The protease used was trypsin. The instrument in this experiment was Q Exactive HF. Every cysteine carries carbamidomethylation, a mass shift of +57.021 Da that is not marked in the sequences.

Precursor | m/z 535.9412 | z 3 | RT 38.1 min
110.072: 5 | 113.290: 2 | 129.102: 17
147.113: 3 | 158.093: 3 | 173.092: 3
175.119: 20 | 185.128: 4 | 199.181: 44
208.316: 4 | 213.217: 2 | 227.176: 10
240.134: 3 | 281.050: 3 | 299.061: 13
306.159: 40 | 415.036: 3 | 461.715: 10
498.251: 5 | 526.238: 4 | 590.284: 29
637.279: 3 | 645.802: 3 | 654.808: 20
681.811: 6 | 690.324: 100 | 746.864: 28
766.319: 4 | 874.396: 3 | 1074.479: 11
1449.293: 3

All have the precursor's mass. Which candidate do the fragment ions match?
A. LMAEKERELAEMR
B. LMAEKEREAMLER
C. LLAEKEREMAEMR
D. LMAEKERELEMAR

The peptide is LLAEKEREMAEMR (C).

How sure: 99%
Marked peaks:
ion	m/z
y1-NH3	158.093
y1	175.119
internal LA	185.128
a2	199.181
b2	227.176
y2	306.159
y7^2	461.715
y8^2	526.238
y9^2	590.284
y5	637.279
y10-H2O^2	645.802
y10^2	654.808
y11-NH3^2	681.811
y11^2	690.324
y12^2	746.864
y6	766.319